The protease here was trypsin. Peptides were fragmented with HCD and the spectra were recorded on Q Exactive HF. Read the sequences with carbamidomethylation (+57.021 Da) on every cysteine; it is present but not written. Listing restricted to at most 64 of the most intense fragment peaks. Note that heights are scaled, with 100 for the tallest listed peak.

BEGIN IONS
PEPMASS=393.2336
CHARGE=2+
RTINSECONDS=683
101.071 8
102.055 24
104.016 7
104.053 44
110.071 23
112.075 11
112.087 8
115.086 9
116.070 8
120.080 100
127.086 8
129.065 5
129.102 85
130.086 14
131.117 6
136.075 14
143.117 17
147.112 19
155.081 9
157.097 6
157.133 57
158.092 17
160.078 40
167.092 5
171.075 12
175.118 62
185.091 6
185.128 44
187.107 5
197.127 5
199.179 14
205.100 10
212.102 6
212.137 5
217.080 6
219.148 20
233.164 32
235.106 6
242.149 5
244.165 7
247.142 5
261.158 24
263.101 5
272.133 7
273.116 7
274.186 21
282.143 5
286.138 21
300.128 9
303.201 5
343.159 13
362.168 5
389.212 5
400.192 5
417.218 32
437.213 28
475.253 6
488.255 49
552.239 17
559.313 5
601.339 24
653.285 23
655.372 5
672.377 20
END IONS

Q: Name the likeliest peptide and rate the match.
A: IAIAGAGGR, 0.99

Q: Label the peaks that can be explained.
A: 175.118 y1 | 417.218 y5 | 488.255 y6 | 601.339 y7 | 672.377 y8 | 185.128 b2 | 158.092 y1-NH3 | 272.133 y3-NH3 | 400.192 y5-NH3 | 157.133 a2 | 242.149 internal-IAG | 112.087 imm. R-NH3